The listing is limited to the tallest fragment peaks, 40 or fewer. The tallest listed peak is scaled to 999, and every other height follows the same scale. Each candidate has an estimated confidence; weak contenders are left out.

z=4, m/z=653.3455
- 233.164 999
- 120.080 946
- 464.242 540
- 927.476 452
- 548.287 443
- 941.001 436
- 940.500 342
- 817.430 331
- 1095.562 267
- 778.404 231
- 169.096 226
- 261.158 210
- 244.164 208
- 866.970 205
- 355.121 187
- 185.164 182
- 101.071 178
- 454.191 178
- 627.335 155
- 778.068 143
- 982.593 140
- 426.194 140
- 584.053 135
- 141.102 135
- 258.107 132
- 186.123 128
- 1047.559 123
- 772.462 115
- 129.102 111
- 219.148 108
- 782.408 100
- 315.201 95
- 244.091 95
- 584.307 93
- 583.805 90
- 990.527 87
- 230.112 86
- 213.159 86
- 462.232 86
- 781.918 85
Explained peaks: y(2)+ 244.16, y(3)+ 315.20, y(7)+ 772.46, y(9)+ 982.59, y(15)++ 781.92, y(16)++ 817.43, y(17)++ 866.97, y(18)++ 940.50, y(18)+++ 627.34, b(2)+ 261.16, y(1)-H2O+ 129.10, a(2)+ 233.16, internal AP-CO 141.10, internal AP 169.10, internal QE-CO 230.11, internal EN 244.09, internal QE 258.11, imm(Q) 101.07, imm(F) 120.08, y(18)++ M+1 941.00
Assignment: FIQENVFVAANHNGSPLSIKEAPK [fairly high, 90%]
Mods: none
Chemical formula: C118H184N32O35
Calculated monoisotopic mass: 2609.3602 Da
Precursor mass error: -2.8 ppm
Residues the ladder does not order: F1-I2, Q3-V6, A10-S15, P16-L17, S18-E21, P23-K24

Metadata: Sample from Homo sapiens. Sample conditions: extract: whole proteome; method: triplex SILAC (light/medium/heavy), basic reversed-phase fractionation, Q Exactive; silac mix: light lenalidomide 1 uM, medium lenalidomide 10 uM, heavy DMSO; fraction: 21. The digest was prepared with trypsin. Peptides were fragmented with HCD.